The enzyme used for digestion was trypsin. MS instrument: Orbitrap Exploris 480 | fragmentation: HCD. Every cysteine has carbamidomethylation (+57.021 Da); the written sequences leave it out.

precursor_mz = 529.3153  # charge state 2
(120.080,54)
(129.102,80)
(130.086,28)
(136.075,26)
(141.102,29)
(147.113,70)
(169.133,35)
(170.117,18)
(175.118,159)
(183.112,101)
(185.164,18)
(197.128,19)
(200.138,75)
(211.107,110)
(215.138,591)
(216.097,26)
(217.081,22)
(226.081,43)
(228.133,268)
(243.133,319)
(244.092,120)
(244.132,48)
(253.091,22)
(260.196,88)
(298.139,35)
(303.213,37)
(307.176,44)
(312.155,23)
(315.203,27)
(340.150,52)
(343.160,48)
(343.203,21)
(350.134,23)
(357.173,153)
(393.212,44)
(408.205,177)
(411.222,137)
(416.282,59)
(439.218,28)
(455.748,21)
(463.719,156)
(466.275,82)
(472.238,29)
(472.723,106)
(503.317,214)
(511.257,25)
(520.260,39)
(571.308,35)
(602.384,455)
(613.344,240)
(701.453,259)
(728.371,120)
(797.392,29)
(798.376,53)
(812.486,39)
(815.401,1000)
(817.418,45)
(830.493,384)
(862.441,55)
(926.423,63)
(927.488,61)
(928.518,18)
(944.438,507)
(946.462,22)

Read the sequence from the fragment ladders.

For precursor m/z 529.3153 and charge 2+: neutral mass 1056.616 Da.

y series read C-terminus first; origin at water plus a proton (19.018):
y1 147.113: +128.095 = K
y2 260.196: +113.083 = L/I
y ion 416.282: +156.086 = maybe R, or G + V; order not shown
y ion 503.317: +87.035 = S
y ion 602.384: +99.067 = V
y ion 701.453: +99.069 = V
y ion 830.493: +129.040 = E
From: last y ion; to: whole peptide (MH+); difference: 227.13 = maybe A + R, or L/I + N, or Q + V; order not shown

b ladder from the N-terminus, baseline proton = 1.007:
b2 228.133: +227.126 = maybe A + R, or L/I + N, or Q + V; order not shown
b3 357.173: +129.040 = E

Sequence with mass gaps: [227.126]EVVS[156.086]LK. L = Leu or Ile.

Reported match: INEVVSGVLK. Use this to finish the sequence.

227.126: IN, 227.127 by calculation
156.086: GV, 156.090 by calculation
Its calculated mass is 1056.618 Da, and the precursor gives 1056.616.

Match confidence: near certain
Assigned peaks: 147.113 -> y1, 260.196 -> y2, 416.282 -> y4, 503.317 -> y5, 602.384 -> y6, 701.453 -> y7, 830.493 -> y8, 228.133 -> b2, 357.173 -> b3, 129.102 -> y1-H2O, 130.086 -> y1-NH3, 812.486 -> y8-H2O, 211.107 -> b2-NH3, 340.150 -> b3-NH3, 439.218 -> b4-NH3, 200.138 -> a2, 343.160 -> int(NEV)